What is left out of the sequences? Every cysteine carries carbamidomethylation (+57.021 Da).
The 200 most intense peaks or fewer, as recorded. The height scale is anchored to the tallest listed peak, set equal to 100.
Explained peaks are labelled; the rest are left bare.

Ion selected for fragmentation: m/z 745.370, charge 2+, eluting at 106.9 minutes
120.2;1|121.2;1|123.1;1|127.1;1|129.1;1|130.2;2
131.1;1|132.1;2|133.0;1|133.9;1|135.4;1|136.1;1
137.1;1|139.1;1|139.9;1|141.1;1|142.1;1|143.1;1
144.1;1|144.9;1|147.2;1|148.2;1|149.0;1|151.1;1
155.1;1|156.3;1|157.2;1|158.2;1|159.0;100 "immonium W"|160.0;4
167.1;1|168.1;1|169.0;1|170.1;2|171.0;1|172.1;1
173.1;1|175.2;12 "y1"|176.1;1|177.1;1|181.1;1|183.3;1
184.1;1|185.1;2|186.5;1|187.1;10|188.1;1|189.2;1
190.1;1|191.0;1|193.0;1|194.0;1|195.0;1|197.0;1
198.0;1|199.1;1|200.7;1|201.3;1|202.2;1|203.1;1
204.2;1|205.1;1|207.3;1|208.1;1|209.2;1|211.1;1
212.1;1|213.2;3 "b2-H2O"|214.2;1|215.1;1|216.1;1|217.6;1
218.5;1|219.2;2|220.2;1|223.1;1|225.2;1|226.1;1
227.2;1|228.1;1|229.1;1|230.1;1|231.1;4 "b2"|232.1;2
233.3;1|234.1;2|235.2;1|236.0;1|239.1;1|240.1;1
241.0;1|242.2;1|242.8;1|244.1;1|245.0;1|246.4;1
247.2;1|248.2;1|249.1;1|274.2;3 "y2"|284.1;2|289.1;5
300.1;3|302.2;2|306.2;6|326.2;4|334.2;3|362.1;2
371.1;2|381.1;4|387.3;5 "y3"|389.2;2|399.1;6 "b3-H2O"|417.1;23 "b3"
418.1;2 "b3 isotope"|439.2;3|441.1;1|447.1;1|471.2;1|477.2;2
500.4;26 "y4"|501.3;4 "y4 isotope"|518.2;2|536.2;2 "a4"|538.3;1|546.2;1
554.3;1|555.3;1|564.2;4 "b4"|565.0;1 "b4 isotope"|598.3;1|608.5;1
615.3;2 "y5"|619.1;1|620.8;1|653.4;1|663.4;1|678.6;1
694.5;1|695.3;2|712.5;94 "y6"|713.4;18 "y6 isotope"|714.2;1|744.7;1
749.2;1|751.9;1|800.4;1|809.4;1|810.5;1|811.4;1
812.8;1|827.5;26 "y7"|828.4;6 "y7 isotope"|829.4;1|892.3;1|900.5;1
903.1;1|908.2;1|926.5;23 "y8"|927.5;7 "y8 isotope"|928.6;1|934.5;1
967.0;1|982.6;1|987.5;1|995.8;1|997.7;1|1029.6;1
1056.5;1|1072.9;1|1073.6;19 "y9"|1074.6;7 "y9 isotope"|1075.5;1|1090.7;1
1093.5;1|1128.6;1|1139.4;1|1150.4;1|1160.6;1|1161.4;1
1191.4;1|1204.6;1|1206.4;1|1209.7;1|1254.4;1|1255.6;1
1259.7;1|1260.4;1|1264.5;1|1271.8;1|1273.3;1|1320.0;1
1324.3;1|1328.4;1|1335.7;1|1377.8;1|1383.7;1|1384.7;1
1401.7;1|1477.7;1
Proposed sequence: DDWFVDPDILVR
P(correct): 0.99
Modified residues: none
Monoisotopic mass: 1488.7249 Da
Backbone bonds with an ion: 10 of 11
Source protein: Urea amidolyase related protein (MSMEI_0424, I7F5N2)
Location: 186-197
Protein's organism: Mycolicibacterium smegmatis
Measured neutral mass: 1488.725 Da

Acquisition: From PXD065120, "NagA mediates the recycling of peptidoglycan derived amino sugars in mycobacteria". Sample from Mycolicibacterium smegmatis. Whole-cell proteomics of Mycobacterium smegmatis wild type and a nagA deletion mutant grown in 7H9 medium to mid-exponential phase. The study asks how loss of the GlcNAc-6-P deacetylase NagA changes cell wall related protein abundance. Sample conditions: material: whole cells; medium: Middlebrook 7H9; time: mid-exponential phase (OD600 0.8); genotype: nagA deletion mutant. Proteins were proteolysed with trypsin. Mass spectrometer: Orbitrap Fusion. MS2 resolution: low (0.5 m/z tolerance).